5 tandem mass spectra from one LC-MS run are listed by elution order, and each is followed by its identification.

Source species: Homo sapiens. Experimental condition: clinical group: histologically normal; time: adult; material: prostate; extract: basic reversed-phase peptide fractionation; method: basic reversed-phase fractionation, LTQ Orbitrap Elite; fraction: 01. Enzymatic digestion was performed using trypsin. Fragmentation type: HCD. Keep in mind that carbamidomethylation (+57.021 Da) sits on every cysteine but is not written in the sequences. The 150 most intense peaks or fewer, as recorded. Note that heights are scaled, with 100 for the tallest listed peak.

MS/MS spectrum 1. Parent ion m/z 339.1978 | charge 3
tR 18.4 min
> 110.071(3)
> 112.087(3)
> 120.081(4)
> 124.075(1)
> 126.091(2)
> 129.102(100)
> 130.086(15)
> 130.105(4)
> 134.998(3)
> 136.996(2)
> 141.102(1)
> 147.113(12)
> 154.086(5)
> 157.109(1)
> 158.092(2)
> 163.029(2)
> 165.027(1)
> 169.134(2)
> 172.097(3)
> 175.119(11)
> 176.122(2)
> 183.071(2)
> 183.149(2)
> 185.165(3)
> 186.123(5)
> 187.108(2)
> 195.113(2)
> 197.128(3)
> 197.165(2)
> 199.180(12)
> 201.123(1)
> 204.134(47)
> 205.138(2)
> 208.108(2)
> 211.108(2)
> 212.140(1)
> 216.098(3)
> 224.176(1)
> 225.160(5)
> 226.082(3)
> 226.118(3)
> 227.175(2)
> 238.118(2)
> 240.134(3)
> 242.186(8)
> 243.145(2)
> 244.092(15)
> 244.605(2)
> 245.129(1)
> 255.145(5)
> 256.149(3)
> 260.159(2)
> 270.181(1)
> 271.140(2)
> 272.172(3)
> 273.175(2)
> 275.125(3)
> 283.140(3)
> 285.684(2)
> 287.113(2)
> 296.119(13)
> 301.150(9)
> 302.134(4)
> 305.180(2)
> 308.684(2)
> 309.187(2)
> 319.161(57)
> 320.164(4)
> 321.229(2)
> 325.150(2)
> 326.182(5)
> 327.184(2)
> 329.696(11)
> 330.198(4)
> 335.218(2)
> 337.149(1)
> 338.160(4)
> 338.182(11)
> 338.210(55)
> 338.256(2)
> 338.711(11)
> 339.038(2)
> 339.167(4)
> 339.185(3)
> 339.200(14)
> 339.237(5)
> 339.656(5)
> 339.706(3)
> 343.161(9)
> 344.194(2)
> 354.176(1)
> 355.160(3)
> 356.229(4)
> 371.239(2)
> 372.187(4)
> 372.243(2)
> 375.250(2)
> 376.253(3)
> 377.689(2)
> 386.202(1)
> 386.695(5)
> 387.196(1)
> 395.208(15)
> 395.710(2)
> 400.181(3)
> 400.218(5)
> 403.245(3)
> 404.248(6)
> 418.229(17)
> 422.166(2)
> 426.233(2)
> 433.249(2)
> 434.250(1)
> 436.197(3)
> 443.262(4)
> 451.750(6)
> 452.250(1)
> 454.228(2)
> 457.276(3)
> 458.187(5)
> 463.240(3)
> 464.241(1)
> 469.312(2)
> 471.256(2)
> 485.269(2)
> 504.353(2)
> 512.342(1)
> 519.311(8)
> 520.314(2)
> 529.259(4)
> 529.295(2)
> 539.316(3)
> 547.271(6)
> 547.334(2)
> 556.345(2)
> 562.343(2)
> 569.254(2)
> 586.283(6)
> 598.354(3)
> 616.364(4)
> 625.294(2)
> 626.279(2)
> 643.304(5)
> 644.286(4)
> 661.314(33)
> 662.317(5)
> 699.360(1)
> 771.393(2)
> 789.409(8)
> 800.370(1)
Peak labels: 147.113 is y1, 204.134 is y2, 319.161 is y3, 418.229 is y4, 547.271 is y5, 661.314 is y6, 789.409 is y7, 395.208 is y7++, 451.750 is y8++, 227.175 is b2, 469.312 is b4, 598.354 is b5, 129.102 is y1-H2O, 130.086 is y1-NH3, 186.123 is y2-H2O, 187.108 is y2-NH3, 301.150 is y3-H2O, 302.134 is y3-NH3, 400.218 is y4-H2O, 529.259 is y5-H2O, 643.304 is y6-H2O, 644.286 is y6-NH3, 771.393 is y7-H2O, 386.202 is y7-H2O++, 386.695 is y7-NH3++, 169.134 is b3-H2O++, 426.233 is b8-H2O++, 199.180 is a2, 339.200 is parent+++, 216.098 is internal-NE-CO, 226.082 is internal-NE-H2O, 242.186 is internal-LK, 243.145 is internal-KN, 244.092 is internal-NE, 325.150 is internal-NEV-H2O, 343.161 is internal-NEV, 354.176 is internal-KNE-H2O, 356.229 is internal-LKN, 372.187 is internal-KNE, 458.187 is internal-NEVN(deam), 471.256 is internal-KNEV, 485.269 is internal-LKNE, 130.105 is y1-H2O iso1, 205.138 is y2 iso1, 320.164 is y3 iso1, 387.196 is y7-NH3++ iso1, 395.710 is y7++ iso1, 452.250 is y8++ iso1, 662.317 is y6 iso1
Likeliest peptide: ILKNEVN(deam)GK (99%)
Error: +0.6 ppm; Bonds covered: 8 of 8; Observed mass: 1014.572 Da

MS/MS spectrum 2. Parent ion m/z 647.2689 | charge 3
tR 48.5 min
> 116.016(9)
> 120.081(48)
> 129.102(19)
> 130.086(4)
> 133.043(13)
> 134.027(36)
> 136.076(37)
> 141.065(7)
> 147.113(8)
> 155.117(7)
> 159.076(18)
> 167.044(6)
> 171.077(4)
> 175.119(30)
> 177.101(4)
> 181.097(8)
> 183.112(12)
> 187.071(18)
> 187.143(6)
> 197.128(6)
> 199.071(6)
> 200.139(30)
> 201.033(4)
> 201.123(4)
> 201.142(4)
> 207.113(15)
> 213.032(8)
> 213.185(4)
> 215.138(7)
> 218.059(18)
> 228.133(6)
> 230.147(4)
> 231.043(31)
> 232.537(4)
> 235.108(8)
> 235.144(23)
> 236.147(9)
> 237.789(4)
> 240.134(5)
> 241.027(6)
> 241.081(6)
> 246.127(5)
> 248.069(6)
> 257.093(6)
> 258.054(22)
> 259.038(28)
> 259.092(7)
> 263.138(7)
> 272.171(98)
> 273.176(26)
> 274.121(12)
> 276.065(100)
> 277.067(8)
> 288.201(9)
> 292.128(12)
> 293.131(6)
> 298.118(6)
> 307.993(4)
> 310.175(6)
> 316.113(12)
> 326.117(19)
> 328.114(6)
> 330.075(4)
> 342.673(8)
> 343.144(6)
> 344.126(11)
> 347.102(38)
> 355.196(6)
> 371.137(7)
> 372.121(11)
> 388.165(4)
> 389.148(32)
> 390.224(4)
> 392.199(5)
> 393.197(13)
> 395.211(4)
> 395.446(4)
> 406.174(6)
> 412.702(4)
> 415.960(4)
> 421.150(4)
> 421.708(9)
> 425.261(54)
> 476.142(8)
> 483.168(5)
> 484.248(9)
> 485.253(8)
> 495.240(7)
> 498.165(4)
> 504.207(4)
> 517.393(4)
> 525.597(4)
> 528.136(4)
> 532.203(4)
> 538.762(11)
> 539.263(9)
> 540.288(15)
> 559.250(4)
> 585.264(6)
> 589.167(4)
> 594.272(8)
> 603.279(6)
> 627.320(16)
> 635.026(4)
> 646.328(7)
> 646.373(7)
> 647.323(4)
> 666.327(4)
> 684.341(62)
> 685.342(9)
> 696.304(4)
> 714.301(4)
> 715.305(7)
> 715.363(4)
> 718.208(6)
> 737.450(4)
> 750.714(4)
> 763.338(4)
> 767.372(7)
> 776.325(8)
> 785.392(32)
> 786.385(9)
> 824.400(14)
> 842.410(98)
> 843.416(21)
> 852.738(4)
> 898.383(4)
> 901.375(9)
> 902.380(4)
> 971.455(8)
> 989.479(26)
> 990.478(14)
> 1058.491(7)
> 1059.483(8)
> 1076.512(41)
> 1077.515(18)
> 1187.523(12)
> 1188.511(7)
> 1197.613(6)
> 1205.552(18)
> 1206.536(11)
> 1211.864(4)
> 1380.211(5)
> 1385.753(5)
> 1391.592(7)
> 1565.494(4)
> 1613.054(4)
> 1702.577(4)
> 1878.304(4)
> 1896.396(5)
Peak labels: 175.119 is y1, 288.201 is y2, 425.261 is y3, 540.288 is y4, 627.320 is y5, 684.341 is y6, 342.673 is y6++, 785.392 is y7, 393.197 is y7++, 842.410 is y8, 421.708 is y8++, 989.479 is y9, 495.240 is y9++, 1076.512 is y10, 538.762 is y10++, 1205.552 is y11, 603.279 is y11++, 696.304 is y13++, 776.325 is y14++, 276.065 is b2, 389.148 is b3, 666.327 is y6-H2O, 767.372 is y7-H2O, 824.400 is y8-H2O, 412.702 is y8-H2O++, 1058.491 is y10-H2O, 1059.483 is y10-NH3, 594.272 is y11-H2O++, 258.054 is b2-H2O, 259.038 is b2-NH3, 371.137 is b3-H2O, 372.121 is b3-NH3, 589.167 is b5-NH3, 718.208 is b6-NH3, 133.043 is a1, 248.069 is a2, 141.065 is internal-GT-H2O, 159.076 is internal-GT, 187.071 is internal-GE, 207.113 is internal-SF-CO, 218.059 is internal-CG, 235.108 is internal-SF, 241.081 is internal-EE-H2O, 246.127 is internal-LC-CO, 259.092 is internal-EE, 274.121 is internal-LC, 292.128 is internal-SFG, 316.113 is internal-GEE, 347.102 is internal-CGE, 476.142 is internal-CGEE, 120.081 is immonium F, 277.067 is b2 iso1, 539.263 is y10++ iso1, 685.342 is y6 iso1, 843.416 is y8 iso1, 990.478 is y9 iso1, 1077.515 is y10 iso1
Likeliest peptide: CN(deam)LCGEESFGTGSDHLR (99%)
Error: +0.6 ppm; Bonds covered: 14 of 16; Observed mass: 1938.785 Da

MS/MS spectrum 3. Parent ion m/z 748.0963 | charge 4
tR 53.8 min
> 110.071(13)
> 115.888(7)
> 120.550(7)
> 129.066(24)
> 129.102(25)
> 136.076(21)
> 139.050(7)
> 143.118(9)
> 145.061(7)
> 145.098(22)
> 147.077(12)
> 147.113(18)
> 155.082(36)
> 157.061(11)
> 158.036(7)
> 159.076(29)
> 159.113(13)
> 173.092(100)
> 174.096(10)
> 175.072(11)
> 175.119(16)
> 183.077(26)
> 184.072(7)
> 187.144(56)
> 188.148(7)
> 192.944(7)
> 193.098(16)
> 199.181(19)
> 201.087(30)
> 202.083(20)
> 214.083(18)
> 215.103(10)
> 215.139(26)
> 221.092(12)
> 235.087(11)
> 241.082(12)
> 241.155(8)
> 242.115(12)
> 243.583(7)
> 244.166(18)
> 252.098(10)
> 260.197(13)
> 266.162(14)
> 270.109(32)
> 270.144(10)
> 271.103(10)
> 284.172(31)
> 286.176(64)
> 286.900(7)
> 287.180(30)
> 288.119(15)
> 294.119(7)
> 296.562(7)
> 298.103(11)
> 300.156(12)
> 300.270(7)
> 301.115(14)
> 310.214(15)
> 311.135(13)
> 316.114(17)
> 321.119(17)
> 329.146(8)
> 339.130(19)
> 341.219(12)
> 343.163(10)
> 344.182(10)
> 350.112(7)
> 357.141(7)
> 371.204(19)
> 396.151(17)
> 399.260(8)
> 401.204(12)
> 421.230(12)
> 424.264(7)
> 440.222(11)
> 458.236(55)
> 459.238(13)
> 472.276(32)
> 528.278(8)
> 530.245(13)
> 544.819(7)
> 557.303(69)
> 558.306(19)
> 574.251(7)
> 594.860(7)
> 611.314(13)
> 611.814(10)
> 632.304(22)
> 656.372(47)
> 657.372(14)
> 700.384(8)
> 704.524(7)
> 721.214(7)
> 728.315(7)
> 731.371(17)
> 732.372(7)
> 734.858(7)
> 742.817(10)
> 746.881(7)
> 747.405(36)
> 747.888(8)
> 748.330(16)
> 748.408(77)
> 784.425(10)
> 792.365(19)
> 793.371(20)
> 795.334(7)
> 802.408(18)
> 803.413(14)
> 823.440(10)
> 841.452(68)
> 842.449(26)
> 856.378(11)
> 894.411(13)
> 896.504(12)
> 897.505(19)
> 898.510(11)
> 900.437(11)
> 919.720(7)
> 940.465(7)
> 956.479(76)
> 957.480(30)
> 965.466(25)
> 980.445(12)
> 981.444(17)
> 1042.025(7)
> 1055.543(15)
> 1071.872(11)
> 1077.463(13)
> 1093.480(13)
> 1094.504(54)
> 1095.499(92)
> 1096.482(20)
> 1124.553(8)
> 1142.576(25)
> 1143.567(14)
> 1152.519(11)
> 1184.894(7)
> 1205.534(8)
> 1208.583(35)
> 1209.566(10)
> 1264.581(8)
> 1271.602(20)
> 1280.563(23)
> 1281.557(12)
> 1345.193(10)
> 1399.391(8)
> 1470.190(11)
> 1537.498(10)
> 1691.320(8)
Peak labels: 147.113 is y1, 284.172 is y2, 371.204 is y3, 458.236 is y4, 557.303 is y5, 656.372 is y6, 784.425 is y7, 841.452 is y8, 421.230 is y8++, 956.479 is y9, 1055.543 is y10, 528.278 is y10++, 1142.576 is y11, 201.087 is b2, 288.119 is b3, 129.102 is y1-H2O, 266.162 is y2-H2O, 440.222 is y4-H2O, 823.440 is y8-H2O, 183.077 is b2-H2O, 270.109 is b3-H2O, 357.141 is b4-H2O, 173.092 is a2, 184.072 is internal-SGG-H2O, 202.083 is internal-SGG, 286.176 is internal-VVS, 301.115 is internal-DGQ, 343.163 is internal-NVE, 110.071 is immonium H, 174.096 is a2 iso1, 459.238 is y4 iso1, 558.306 is y5 iso1, 657.372 is y6 iso1, 842.449 is y8 iso1, 957.480 is y9 iso1
Likeliest peptide: EASSGGGGSSSNFHINVEESVDGQVVSSHK selected as M+1 (90%)
Bonds covered: 13 of 29; Observed mass: 2988.356 Da (M+1 peak)

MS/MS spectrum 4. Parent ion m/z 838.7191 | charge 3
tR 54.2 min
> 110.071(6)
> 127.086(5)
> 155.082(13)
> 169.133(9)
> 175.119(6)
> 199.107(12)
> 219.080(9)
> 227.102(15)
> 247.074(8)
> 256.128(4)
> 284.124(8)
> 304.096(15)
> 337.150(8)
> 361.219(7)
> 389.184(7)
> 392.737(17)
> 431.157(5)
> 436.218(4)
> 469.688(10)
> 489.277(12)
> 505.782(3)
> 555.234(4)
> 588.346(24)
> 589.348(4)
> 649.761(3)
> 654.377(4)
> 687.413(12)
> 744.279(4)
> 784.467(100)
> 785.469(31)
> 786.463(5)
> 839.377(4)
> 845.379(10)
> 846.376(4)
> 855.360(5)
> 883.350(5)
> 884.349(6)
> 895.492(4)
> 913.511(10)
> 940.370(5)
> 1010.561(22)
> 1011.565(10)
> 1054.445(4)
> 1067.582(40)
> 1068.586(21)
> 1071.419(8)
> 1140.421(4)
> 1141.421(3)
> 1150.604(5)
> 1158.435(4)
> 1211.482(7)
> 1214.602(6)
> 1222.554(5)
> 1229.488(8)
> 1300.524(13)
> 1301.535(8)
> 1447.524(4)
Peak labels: 175.119 is y1, 361.219 is y3, 489.277 is y4, 588.346 is y5, 687.413 is y6, 784.467 is y7, 392.737 is y7++, 913.511 is y8, 1010.561 is y9, 505.782 is y9++, 1067.582 is y10, 247.074 is b2, 304.096 is b3, 883.350 is b8, 1071.419 is b10, 1229.488 is b12, 1300.524 is b13, 895.492 is y8-H2O, 1211.482 is b12-H2O, 219.080 is a2, 855.360 is a8, 127.086 is internal-GP-CO, 155.082 is internal-GP, 199.107 is internal-PE-CO, 227.102 is internal-PE, 284.124 is internal-GPE, 431.157 is internal-M(ox)GPE, 110.071 is immonium H, 589.348 is y5 iso1, 785.469 is y7 iso1, 884.349 is b8 iso1, 1011.565 is y9 iso1, 1068.586 is y10 iso1, 1301.535 is b13 iso1
Likeliest peptide: MDGLEEAHGMSAAM(ox)GPEPVVQSVR (99%)
Error: +0.2 ppm; Bonds covered: 15 of 23; Observed mass: 2513.135 Da

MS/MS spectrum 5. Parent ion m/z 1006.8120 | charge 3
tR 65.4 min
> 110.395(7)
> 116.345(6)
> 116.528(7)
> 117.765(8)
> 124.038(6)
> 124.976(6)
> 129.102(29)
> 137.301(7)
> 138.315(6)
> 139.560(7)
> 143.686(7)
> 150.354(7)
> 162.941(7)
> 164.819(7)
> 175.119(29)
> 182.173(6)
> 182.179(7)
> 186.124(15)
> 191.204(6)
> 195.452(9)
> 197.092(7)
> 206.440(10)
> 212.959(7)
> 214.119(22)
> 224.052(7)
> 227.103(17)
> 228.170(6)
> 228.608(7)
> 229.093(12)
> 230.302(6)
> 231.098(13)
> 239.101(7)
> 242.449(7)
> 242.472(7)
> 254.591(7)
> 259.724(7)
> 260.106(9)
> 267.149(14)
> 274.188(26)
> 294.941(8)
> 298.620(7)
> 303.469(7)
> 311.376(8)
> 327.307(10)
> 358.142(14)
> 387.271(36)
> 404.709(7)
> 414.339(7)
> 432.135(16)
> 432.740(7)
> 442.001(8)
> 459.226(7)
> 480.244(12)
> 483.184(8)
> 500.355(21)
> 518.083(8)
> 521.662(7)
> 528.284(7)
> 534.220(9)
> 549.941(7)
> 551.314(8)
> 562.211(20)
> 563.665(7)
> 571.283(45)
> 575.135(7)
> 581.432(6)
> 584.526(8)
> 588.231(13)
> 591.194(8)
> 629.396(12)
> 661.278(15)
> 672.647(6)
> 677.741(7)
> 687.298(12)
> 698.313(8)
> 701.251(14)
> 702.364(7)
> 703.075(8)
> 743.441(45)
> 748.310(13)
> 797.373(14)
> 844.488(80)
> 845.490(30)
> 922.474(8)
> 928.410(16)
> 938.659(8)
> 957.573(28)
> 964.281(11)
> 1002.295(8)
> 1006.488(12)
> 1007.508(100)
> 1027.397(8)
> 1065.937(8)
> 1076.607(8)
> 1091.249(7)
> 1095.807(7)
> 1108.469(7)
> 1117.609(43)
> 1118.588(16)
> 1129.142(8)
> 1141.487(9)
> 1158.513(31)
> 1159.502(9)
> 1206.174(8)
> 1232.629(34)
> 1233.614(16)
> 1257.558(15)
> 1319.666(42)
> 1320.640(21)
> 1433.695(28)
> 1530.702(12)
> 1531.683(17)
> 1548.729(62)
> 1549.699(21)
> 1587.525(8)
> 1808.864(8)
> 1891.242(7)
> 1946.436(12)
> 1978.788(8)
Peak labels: 175.119 is y1, 274.188 is y2, 387.271 is y3, 500.355 is y4, 629.396 is y5, 743.441 is y6, 844.488 is y7, 957.573 is y8, 1117.609 is y9, 1232.629 is y10, 1319.666 is y11, 1433.695 is y12, 1548.729 is y13, 228.170 is b2, 571.283 is b5, 797.373 is b7, 928.410 is b8, 1158.513 is b10, 1530.702 is y13-H2O, 1531.683 is y13-NH3, 1141.487 is b10-NH3, 186.124 is internal-VN-CO, 214.119 is internal-VN, 227.103 is internal-PE, 229.093 is internal-NN, 231.098 is internal-TE, 358.142 is internal-PEM, 432.135 is internal-N(deam)NSD, 588.231 is internal-PEMTE, 687.298 is internal-PEMTEV, 845.490 is y7 iso1
Likeliest peptide: VKNNDPEMTEVNVN(deam)NSDCITNEILVR (90%) / VKNNDPEMTEVNVNN(deam)SDCITNEILVR (5%)
Error: +2.4 ppm; Bonds covered: 18 of 25; Observed mass: 3017.414 Da